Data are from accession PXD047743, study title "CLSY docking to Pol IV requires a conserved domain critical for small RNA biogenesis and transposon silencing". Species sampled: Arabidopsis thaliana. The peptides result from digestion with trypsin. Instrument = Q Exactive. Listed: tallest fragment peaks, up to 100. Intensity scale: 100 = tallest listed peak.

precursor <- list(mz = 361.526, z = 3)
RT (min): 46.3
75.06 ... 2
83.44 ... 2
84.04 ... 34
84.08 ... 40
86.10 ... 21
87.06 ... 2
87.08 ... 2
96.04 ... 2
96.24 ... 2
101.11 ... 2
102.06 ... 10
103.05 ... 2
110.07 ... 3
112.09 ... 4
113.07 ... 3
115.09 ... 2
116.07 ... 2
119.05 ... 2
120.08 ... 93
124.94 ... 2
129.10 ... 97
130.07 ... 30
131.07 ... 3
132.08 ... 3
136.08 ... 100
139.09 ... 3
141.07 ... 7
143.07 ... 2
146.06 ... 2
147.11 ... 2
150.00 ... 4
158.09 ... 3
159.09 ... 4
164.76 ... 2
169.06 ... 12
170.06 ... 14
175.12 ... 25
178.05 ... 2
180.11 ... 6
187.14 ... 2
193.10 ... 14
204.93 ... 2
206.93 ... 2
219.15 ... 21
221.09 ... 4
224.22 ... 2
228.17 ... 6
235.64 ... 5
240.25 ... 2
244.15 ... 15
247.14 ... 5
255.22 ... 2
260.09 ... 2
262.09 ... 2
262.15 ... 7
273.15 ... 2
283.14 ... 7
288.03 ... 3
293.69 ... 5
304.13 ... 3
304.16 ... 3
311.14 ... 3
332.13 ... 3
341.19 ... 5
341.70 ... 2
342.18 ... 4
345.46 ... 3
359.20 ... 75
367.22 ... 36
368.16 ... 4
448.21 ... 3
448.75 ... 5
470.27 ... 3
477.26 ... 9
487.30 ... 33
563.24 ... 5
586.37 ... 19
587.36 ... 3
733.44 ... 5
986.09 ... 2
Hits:
1. EGYFVKPSR - 99%
Molecular formula: C50H75N13O14
Theoretical neutral mass: 1081.5556 Da
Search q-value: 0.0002
Precursor neutral mass: 1081.556 Da
Order not fixed by the main ion series: none
Assigned peaks:
136.08	Y immonium
120.08	F immonium
359.20	y3+
84.08	K-NH3 immonium
367.22	y6++
84.04	E-H2O immonium
487.30	y4+
175.12	y1+
219.15	internal-FV-CO
586.37	y5+
244.15	y4++
193.10	internal-GY-CO
169.06	b2-H2O+
102.06	a1+
477.26	y8++
262.15	y2+
283.14	internal-YF-CO
180.11	y3++
228.17	internal-VK
235.64	y4-NH3++
733.44	y6+
247.14	internal-FV
293.69	y5++
341.19	y3-H2O+
448.75	y7++
342.18	y3-NH3+
368.16	internal-GYF
112.09	R-NH3 immonium
221.09	internal-GY
311.14	internal-YF
158.09	y1-NH3+
470.27	y4-NH3+
332.13	b3-H2O+
101.11	K immonium